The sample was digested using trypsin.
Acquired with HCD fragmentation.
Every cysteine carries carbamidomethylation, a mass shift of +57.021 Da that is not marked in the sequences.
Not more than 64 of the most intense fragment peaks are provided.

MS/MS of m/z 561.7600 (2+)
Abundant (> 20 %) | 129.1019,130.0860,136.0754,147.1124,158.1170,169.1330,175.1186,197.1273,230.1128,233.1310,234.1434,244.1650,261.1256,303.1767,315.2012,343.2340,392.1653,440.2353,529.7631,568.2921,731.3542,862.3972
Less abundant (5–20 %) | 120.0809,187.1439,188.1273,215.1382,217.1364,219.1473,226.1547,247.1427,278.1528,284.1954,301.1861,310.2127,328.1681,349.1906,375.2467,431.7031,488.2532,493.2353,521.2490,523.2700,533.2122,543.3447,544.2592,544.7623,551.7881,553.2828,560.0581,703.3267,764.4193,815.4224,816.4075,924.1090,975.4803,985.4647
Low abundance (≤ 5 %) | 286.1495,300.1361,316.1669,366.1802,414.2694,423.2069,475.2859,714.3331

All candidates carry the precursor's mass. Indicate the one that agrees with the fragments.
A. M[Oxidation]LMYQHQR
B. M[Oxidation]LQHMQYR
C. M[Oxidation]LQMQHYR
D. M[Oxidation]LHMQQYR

A, i.e. M[Oxidation]LMYQHQR.

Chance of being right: 99%
Marked peaks: 862.3972: y6; 731.3542: y5; 233.1310: a2; 440.2353: y3; 568.2921: y4; 136.0754: imm Y; 197.1273: b2-CH4SO; 261.1256: b2; 392.1653: b3; 175.1186: y1; 529.7631: prec-CH4SO 2+; 303.1767: y2; 328.1681: b3-CH4SO; 975.4803: y7; 431.7031: y6 2+; 423.2069: y3-NH3; 714.3331: y5-NH3; 286.1495: y2-NH3; 366.1802: y5 2+